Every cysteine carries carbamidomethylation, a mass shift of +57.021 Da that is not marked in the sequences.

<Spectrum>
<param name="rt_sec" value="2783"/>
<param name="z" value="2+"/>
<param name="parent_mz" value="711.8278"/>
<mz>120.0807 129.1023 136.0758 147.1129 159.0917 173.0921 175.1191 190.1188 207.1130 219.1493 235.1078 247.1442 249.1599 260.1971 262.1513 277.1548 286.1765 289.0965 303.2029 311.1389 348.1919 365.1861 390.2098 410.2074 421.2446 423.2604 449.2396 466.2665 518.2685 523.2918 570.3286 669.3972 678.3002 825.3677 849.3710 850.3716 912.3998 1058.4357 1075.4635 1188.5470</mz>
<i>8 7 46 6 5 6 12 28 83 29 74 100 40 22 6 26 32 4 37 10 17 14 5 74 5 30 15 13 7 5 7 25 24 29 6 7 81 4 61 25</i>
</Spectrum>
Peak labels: {"120.0807": "imm. F", "136.0758": "imm. Y", "175.1191": "y1", "207.1130": "a2", "235.1078": "b2", "249.1599": "int LY-28", "262.1513": "y2", "277.1548": "int LY", "289.0965": "int CQ", "348.1919": "b3", "390.2098": "y3", "518.2685": "y4", "678.3002": "y5", "825.3677": "y6", "912.3998": "y7", "1058.4357": "y8-17", "1075.4635": "y8", "1188.5470": "y9"}
First choice: SFLYSFCQQSR
How sure: 99%
Modified residues: only the fixed ones
Chemical formula: C63H91N17O19S
Mass error: +0.9 ppm
Matched intensity: 53%
Bonds covered: 9 of 10
Protein: Glycogen [starch] synthase, muscle (GYS1, P13807)
Protein positions: 569-579
Taxon: Homo sapiens
Precursor neutral mass: 1421.641 Da

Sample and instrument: Source organism: Homo sapiens. The sample: clinical group: histologically normal; time: adult; material: monocytes; extract: basic reversed-phase peptide fractionation; method: basic reversed-phase fractionation, LTQ Orbitrap Elite; fraction: 02. The peptide ions were fragmented by HCD.